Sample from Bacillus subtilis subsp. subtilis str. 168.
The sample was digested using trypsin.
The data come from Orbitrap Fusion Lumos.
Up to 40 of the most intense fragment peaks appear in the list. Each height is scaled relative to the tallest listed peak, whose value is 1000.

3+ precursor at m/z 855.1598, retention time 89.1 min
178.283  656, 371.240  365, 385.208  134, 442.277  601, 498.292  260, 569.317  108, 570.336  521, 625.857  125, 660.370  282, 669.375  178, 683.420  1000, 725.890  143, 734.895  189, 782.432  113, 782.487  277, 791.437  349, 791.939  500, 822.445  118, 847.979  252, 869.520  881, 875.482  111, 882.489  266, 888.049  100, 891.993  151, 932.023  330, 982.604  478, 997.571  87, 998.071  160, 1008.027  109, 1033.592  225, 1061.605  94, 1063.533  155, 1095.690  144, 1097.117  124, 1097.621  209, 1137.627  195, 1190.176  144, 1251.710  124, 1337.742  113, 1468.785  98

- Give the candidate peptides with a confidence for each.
  1. ALAELPSREGLLSMLLSVLQAPVR, 99%

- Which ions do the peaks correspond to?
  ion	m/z
y3	371.240
b4	385.208
y4	442.277
b5	498.292
b11++	569.317
y5	570.336
b12++	625.857
b13-H2O++	660.370
b13++	669.375
y6	683.420
b14-H2O++	725.890
b14++	734.895
b15-H2O++	782.432
y7	782.487
b15++	791.437
b15++ isotope	791.939
b16++	847.979
y8	869.520
b17-H2O++	882.489
b18-H2O++	932.023
y9	982.604
b19++	997.571
b19++ isotope	998.071
y19++	1033.592
b20++	1061.605
y10	1095.690
b21++	1097.117
b21++ isotope	1097.621
b11	1137.627
y22++	1190.176
b13	1337.742
b14	1468.785

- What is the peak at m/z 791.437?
  That's b15++ at m/z 791.437, in other words the first 15 residues (ALAELPSREGLLSML), charge 2+.

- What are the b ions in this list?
  b4, b5, b11, b12, b13, b14, b15, b16, b19, b20 and b21.